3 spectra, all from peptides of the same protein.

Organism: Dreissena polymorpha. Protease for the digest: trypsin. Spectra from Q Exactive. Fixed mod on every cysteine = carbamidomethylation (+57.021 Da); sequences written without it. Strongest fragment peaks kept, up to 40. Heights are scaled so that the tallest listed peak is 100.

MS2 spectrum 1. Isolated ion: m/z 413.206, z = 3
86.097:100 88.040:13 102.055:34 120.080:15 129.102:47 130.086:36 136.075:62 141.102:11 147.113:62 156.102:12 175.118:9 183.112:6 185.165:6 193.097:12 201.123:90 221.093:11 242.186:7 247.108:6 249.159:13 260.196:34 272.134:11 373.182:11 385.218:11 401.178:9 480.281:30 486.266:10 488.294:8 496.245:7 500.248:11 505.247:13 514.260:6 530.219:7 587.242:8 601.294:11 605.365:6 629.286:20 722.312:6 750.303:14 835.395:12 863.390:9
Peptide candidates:
1. DIRDEEGYLK	secure
Peaks accounted for:
147.113	y1
260.196	y2
480.281	y4
505.247	y8 2+
385.218	b3
500.248	b4
629.286	b5
129.102	y1-H2O
130.086	y1-NH3
242.186	y2-H2O
496.245	y8-H2O 2+
88.040	a1
201.123	a2
601.294	a5
193.097	GY-CO internal
221.093	GY internal
272.134	RD internal
401.178	RDE internal
514.260	IRDE internal
530.219	RDEE internal
86.097	imm L/I
102.055	imm E
136.075	imm Y

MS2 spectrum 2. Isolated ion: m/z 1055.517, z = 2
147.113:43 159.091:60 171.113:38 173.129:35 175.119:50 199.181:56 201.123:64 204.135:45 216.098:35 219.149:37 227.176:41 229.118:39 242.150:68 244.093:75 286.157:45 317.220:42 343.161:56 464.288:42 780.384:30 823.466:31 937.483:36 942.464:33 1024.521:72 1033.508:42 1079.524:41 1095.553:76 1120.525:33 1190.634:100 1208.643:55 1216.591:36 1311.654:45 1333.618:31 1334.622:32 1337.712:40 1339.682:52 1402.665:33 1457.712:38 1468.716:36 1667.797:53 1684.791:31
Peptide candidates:
1. IQGQSQEMLASACELFLGK	secure
Peaks accounted for:
147.113	y1
204.135	y2
317.220	y3
464.288	y4
937.483	y8
1024.521	y9
1095.553	y10
1208.643	y11
1339.682	y12
1468.716	y13
242.150	b2
1190.634	y11-H2O

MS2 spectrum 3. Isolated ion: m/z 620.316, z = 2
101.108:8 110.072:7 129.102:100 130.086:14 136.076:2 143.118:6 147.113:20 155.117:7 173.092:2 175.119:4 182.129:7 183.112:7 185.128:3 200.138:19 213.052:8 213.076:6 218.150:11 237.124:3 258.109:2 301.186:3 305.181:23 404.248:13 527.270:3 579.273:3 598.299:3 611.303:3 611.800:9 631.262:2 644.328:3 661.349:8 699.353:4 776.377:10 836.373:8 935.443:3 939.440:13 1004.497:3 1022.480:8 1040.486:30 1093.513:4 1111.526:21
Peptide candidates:
1. KATYDQEVSAK	secure
Peaks accounted for:
147.113	y1
218.150	y2
305.181	y3
404.248	y4
661.349	y6
776.377	y7
939.440	y8
1040.486	y9
1111.526	y10
200.138	b2
301.186	b3
579.273	b5
836.373	b7
935.443	b8
1022.480	b9
1093.513	b10
129.102	y1-H2O
130.086	y1-NH3
644.328	y6-NH3
182.129	b2-H2O
183.112	b2-NH3
101.108	a1
611.303	prec-H2O 2+
611.800	prec-NH3 2+
173.092	AT internal
258.109	QE internal
136.076	imm Y

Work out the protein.
Band 7 domain-containing protein (DPMN_150656, A0A9D4FI36).

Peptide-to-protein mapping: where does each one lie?
IQGQSQEMLASACELFLGK (74-92), DIRDEEGYLK (154-163), KATYDQEVSAK (221-231).

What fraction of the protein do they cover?
Coverage: 40 of 428 residues, 9%.